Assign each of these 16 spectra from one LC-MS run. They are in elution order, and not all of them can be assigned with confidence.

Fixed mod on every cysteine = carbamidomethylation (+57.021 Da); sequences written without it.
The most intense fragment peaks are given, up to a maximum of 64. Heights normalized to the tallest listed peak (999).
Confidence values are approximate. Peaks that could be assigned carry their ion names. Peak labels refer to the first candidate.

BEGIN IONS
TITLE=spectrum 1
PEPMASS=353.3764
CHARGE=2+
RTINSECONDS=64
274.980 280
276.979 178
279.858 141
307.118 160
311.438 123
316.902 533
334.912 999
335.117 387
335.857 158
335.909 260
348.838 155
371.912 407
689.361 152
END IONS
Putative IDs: none found

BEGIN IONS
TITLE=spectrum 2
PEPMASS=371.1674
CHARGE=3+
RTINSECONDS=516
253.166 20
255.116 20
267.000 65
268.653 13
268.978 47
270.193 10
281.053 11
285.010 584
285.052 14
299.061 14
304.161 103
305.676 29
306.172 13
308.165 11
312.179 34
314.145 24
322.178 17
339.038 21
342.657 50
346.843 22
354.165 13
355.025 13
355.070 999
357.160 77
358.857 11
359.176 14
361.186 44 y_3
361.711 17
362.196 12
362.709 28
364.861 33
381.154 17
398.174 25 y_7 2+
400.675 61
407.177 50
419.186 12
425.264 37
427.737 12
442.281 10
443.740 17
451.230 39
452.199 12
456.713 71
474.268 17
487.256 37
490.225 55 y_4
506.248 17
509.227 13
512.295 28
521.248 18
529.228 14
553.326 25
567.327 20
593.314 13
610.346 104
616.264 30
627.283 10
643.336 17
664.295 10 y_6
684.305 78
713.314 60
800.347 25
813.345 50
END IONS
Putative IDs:
#1 MKGMSSEDAR (prob. 0.45)
#2 anything else (prob. 0.55)
Looks chimeric with: VVVEGHADER, 3+, precursor 370.86. Ions: 304.161 y_2 | 419.186 y_3 | 627.283 y_5 | 684.305 y_6 | 813.345 y_7

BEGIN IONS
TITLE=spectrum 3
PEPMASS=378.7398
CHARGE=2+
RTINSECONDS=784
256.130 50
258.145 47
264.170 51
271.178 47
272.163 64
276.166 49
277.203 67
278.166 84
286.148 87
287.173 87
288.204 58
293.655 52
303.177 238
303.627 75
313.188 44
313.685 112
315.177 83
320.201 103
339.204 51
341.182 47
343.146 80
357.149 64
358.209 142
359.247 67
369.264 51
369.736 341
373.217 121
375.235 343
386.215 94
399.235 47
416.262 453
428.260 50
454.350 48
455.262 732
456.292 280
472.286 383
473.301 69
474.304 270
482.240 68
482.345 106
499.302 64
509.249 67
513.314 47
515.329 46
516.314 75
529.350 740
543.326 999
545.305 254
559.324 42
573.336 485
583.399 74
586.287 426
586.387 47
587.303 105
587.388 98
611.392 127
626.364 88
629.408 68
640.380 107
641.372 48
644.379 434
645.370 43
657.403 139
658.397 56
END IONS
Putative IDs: unassigned

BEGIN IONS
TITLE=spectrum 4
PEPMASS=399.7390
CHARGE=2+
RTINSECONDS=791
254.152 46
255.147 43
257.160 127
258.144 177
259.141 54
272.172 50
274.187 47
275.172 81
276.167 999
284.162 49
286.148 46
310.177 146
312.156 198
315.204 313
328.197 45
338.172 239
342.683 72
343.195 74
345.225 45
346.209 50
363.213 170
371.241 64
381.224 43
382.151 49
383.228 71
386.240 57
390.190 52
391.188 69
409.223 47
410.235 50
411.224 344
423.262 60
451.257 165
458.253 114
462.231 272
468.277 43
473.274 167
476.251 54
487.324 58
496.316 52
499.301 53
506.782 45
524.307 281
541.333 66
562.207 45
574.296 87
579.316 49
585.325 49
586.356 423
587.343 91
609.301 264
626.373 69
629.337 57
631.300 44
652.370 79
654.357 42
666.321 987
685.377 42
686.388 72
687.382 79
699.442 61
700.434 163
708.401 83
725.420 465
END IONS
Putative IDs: not identified

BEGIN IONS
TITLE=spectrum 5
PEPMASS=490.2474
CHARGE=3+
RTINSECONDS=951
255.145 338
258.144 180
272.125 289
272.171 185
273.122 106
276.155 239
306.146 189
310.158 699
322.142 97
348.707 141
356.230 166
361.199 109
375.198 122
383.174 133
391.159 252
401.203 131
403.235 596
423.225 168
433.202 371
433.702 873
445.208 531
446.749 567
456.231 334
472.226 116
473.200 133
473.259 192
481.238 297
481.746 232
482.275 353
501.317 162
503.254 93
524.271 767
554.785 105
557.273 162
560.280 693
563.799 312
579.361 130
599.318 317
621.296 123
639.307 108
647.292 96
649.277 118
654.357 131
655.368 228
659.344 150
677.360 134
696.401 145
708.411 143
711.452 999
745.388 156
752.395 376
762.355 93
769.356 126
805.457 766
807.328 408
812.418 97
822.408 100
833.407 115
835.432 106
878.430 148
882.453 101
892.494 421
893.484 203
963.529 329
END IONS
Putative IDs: no reliable match

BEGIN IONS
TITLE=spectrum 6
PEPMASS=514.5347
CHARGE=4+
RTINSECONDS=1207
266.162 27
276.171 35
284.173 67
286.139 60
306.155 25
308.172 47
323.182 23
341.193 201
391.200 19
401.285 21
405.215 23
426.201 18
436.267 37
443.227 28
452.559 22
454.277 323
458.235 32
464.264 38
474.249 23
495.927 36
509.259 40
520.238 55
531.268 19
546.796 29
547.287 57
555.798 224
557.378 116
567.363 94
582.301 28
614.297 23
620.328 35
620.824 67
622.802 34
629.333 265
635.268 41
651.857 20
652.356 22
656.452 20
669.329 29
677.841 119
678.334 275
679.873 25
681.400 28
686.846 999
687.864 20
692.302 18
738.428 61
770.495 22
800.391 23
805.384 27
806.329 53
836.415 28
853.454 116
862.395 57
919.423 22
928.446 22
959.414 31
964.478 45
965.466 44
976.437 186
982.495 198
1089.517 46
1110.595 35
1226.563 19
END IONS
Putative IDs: unassigned

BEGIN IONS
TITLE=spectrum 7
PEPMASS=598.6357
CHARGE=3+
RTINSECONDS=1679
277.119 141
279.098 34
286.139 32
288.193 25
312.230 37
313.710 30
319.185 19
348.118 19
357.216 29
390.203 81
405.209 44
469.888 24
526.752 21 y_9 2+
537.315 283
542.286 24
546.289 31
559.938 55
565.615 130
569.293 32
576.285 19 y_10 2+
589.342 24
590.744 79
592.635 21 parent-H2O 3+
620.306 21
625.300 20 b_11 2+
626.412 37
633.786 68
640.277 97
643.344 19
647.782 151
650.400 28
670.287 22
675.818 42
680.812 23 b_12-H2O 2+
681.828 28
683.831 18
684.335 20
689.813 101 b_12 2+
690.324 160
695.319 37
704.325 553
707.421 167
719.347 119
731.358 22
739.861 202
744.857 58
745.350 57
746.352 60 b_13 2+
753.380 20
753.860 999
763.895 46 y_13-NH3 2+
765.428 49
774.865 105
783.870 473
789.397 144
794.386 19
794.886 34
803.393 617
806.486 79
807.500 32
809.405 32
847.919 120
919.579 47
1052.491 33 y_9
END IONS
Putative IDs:
#1 SYHRVVSDFTGELQR (prob. 0.40)
#2 anything else (prob. 0.60)

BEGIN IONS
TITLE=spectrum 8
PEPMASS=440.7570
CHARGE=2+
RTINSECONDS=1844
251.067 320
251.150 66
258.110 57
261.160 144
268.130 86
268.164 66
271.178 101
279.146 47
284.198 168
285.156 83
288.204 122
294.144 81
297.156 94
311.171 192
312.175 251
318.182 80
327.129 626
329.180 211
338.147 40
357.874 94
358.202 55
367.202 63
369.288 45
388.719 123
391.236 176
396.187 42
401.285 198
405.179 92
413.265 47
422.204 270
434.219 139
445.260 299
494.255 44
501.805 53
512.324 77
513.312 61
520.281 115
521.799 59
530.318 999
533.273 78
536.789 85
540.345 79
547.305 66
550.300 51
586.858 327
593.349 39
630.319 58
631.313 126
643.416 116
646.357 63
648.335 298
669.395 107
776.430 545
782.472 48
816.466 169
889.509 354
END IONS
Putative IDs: no confident match
Several fragments fit a peptide of similar m/z: FLGLLKQEFPK, 3+, precursor 440.60. Ions: 261.160 b_2 | 318.182 b_3 | 391.236 y_3 | 520.281 y_4 | 648.335 y_5 | 776.430 y_6 | 889.509 y_7

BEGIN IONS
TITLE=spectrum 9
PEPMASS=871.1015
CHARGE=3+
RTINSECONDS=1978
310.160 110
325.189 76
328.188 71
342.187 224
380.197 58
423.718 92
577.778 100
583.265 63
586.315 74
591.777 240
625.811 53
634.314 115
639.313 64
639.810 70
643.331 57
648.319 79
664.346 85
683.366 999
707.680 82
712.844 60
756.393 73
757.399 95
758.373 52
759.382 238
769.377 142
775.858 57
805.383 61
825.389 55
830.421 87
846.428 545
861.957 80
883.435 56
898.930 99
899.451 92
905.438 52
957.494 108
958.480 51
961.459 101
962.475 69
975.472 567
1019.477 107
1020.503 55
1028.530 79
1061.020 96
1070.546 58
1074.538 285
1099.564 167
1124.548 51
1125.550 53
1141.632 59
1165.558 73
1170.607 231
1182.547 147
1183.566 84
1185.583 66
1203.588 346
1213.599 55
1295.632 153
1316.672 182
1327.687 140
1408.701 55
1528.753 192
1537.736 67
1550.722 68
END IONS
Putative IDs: no confident match
Several fragments fit a peptide of similar m/z: VIDGSVAADFTYEIIK, 2+, precursor 870.96. Ions: 328.188 b_3 | 975.472 b_10 | 1028.530 y_8 | 1099.564 y_9 | 1170.607 y_10 | 1528.753 y_14

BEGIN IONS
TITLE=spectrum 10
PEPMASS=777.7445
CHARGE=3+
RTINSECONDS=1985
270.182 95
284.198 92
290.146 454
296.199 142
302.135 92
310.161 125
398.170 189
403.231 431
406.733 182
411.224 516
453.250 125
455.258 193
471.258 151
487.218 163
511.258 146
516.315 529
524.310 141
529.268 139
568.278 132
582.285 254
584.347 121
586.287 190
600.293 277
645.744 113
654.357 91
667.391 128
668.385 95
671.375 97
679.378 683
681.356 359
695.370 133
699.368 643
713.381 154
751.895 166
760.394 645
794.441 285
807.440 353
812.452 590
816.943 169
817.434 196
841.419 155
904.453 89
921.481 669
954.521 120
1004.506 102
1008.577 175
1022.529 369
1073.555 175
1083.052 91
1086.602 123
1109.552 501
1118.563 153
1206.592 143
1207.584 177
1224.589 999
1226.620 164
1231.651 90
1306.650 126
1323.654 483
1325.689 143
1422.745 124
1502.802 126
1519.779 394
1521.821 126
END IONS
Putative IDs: no reliable match

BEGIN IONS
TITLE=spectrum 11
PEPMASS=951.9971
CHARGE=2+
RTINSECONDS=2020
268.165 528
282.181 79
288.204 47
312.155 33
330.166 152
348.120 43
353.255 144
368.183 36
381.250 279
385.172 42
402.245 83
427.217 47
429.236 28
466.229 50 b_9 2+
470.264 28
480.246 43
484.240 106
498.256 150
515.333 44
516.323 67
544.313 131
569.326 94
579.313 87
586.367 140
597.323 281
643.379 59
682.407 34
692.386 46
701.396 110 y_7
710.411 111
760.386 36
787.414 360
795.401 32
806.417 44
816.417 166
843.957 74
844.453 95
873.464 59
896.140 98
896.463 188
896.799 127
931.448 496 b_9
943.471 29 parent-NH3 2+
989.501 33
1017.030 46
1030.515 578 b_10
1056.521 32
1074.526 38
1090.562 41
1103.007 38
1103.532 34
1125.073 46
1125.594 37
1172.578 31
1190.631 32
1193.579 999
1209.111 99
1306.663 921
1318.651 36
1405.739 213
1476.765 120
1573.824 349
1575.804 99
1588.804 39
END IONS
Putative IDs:
#1 RM(ox)GPSPAAFVTALDVAGAR (prob. 0.25)
#2 SPEALAFRRASSAATDPR (prob. 0.10)
#3 anything else (prob. 0.65)
Different peptides fit this precursor.

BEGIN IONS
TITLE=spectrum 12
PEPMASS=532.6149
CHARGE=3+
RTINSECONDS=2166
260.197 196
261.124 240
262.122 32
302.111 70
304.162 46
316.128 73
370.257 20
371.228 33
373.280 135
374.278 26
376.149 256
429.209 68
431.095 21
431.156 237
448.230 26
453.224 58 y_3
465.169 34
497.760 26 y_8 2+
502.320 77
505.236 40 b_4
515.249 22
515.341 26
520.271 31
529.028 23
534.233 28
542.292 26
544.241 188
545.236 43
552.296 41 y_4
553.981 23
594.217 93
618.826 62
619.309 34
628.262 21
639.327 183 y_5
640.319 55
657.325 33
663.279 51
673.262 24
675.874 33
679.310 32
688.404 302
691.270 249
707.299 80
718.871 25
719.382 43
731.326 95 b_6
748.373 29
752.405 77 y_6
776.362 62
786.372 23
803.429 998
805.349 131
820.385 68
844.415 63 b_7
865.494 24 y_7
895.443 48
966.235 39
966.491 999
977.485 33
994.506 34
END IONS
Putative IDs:
#1 NKFDPELLSVFMR (prob. 0.80)
#2 anything else (prob. 0.20)

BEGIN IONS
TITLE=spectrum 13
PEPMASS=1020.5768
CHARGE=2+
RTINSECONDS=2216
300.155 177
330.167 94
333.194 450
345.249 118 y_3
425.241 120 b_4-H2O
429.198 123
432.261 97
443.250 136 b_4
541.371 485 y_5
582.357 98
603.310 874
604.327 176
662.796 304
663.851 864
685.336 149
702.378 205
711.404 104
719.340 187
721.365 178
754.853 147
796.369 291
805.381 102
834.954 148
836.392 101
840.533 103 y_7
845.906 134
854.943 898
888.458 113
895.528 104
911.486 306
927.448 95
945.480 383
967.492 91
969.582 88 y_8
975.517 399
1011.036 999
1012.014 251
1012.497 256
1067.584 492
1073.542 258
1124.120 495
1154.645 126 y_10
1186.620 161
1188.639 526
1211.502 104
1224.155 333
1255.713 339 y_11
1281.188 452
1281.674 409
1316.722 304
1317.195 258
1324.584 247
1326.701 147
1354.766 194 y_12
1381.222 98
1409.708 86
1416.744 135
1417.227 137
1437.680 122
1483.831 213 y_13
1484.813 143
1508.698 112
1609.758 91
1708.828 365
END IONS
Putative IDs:
#1 LIESLEVTNAEWLPVVVK isolated at M+1 (prob. 0.90)
Looks chimeric with: RGPPTPDDMDELLATVWK, 2+, precursor 1021.01. Ions: 333.194 y_2 | 432.261 y_3 | 721.365 b_7 | 836.392 b_8 | 1211.502 b_11 | 1324.584 b_12 | 1508.698 b_14 | 1609.758 b_15 | 1708.828 b_16

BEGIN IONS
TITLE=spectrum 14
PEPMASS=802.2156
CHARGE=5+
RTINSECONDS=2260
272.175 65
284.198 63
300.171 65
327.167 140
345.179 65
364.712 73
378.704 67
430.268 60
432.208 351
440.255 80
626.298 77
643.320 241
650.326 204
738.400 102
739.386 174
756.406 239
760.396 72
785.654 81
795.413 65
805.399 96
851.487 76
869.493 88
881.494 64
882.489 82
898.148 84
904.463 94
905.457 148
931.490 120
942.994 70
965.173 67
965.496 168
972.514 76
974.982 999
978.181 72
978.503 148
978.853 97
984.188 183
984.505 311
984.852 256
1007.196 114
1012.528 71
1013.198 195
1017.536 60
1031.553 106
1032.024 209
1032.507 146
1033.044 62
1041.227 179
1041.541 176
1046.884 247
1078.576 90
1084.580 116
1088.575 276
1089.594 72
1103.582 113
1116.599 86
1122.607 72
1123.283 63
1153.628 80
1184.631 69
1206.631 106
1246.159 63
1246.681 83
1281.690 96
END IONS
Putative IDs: no confident match

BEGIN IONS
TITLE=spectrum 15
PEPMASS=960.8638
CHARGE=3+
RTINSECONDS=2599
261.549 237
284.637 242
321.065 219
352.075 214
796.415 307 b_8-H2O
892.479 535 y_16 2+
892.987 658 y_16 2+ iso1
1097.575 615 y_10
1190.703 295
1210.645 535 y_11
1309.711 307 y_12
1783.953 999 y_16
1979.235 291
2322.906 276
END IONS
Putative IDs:
#1 QVDGTVITALVPYLTVLGENHSIVVDK (prob. 0.60)
#2 anything else (prob. 0.40)

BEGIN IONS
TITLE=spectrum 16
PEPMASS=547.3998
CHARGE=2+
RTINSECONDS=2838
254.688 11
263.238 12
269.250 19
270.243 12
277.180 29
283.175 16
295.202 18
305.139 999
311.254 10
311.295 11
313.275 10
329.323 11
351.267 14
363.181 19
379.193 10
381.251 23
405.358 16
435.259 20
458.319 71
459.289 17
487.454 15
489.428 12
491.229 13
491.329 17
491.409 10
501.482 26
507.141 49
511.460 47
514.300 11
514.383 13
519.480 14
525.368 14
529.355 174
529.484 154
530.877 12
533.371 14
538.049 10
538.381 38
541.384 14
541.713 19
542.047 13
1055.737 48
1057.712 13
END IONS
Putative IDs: unidentified

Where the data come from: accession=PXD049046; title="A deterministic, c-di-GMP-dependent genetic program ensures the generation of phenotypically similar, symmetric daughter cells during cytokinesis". The sample material stems from Myxococcus xanthus. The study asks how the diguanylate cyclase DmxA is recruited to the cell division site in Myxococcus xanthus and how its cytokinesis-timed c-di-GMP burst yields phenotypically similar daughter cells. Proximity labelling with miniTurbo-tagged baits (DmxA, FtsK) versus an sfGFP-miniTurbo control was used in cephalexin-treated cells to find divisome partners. Sample conditions: material: cells; treatment: biotin 100 µM and cephalexin 35 µg/ml; time: 4 h; medium: 1% CTT liquid medium; extract: streptavidin enrichment of biotinylated proteins, on-bead tryptic digest. Proteolysis was carried out with trypsin. Spectra from Orbitrap Exploris 480, fragmentation method HCD.